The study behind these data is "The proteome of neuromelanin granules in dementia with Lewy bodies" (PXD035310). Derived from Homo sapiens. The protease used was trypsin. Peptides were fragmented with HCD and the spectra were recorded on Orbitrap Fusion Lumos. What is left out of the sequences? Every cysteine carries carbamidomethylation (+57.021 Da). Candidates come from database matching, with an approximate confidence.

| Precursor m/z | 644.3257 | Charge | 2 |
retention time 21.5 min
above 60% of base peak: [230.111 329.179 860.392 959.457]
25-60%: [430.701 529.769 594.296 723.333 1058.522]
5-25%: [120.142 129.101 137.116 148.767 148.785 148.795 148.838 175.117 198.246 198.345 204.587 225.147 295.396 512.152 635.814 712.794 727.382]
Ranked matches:
1. TQVVHESFQGR, 0.99
Modified residues: none; Molecular formula: C55H86N18O18; Monoisotopic mass: 1286.6367 Da; Precursor error: +0.1 ppm; Explained intensity: 73%; Backbone bonds with an ion: 6 of 10; Source protein: Myelin-associated glycoprotein (MAG, P20916); Residues: 78-88; Neutral mass: 1286.637 Da
Peak identities: 175.117 y1, 230.111 b2, 329.179 b3, 430.701 y7++, 529.769 y9++, 594.296 y5, 635.814 prec-NH3++, 723.333 y6, 860.392 y7, 959.457 y8, 1058.522 y9